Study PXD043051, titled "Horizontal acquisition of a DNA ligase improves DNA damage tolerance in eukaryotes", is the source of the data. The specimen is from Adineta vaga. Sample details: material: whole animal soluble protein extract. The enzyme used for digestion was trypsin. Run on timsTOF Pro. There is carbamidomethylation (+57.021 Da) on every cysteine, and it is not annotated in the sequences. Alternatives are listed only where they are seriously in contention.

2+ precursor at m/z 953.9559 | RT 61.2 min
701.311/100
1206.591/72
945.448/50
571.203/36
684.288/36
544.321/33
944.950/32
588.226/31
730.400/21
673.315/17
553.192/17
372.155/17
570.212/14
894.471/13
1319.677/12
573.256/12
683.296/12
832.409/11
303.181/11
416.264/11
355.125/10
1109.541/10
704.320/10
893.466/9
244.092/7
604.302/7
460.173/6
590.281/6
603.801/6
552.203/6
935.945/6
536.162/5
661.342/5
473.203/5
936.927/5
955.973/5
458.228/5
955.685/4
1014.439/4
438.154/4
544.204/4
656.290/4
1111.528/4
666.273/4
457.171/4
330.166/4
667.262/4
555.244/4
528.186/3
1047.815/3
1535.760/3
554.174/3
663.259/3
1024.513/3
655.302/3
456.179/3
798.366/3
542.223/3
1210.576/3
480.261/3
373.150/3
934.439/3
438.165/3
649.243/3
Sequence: QDQTDLPSEYWQIQR (prob. 99%)
Formula: C83H123N23O29
Theoretical neutral mass: 1905.8857 Da
Error: +6.0 ppm
Intensity explained: 77%
Peak labels: 701.311 = b_6, 1206.591 = y_9, 945.448 = precursor-NH3^2, 571.203 = b_5-NH3, 684.288 = b_6-NH3, 544.321 = y_4, 944.950 = precursor-H2O^2, 588.226 = b_5, 730.400 = y_5, 673.315 = a_6, 372.155 = b_3, 570.212 = b_5-H2O, 1319.677 = y_10, 683.296 = b_6-H2O, 832.409 = y_13^2, 303.181 = y_2, 416.264 = y_3, 355.125 = b_3-NH3, 1109.541 = y_8, 893.466 = y_6, 244.092 = b_2, 604.302 = y_9^2+i, 603.801 = y_9^2, 473.203 = b_4, 458.228 = internal QTDL, 1014.439 = b_9, 330.166 = internal TDL, 1535.760 = y_12, 456.179 = b_4-NH3, 798.366 = b_7